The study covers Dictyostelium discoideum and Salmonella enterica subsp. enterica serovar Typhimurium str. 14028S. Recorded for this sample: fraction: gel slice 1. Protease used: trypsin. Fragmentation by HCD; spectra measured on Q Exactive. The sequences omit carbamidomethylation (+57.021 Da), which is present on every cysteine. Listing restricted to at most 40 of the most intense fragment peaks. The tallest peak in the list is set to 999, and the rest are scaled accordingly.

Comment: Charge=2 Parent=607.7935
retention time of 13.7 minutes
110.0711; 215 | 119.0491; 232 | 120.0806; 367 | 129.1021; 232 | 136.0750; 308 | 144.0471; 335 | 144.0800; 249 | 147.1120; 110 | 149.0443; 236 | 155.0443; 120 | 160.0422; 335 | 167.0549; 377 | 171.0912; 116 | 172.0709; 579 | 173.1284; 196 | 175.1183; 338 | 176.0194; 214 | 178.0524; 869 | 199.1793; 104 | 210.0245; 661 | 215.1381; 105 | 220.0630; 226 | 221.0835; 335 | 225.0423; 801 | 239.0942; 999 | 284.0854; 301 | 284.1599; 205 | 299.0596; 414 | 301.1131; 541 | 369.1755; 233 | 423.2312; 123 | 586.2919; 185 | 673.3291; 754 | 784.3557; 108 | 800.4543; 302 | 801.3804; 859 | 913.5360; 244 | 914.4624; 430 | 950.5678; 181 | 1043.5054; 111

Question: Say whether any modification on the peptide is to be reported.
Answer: Negative.

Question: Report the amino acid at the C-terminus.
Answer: R = arginine.

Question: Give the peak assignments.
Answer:
175.1183  y1 +R
423.2312  y3 +FT
586.2919  y4 +Y
673.3291  y5 +S
801.3804  y6 +Q
914.4624  y7 +L
1043.5054  y8 +E
172.0709  b2 +GN
301.1131  b3 +E
784.3557  y6-17
155.0443  b2-17
284.0854  b3-17
120.0806  Imm-F
136.0750  Imm-Y

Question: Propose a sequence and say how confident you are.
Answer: GNELQSYFTR
Confidence: almost certain, 99%
Competing matches: none in contention

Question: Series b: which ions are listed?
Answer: b2 and b3.